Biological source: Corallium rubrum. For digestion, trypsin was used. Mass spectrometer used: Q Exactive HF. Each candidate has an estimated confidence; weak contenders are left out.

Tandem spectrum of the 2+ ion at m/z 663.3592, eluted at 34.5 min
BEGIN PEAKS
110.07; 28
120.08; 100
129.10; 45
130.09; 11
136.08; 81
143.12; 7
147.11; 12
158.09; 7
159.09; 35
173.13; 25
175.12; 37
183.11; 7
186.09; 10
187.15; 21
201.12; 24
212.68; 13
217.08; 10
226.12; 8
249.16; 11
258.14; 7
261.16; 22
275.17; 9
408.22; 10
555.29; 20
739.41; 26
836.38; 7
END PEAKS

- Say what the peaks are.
  147.11 y1+ +K, 261.16 y2+ +N, 408.22 y3+ +F, 555.29 y4+ +F, 739.41 y6+ +AL, 201.12 b2+ +LS, 129.10 y1-H2O+, 130.09 y1-NH3+, 183.11 b2-H2O+, 173.13 a2+, 217.08 int. SE, 120.08 F immonium

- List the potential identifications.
  LSSEAVALFFNK (firm, 99%)

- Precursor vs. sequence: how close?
  Against the calculated m/z of 663.3586, the error is +0.9 ppm.

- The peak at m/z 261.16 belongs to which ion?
  mz=261.16; ion=y2+; description=the last 2 residues (NK), charge 1+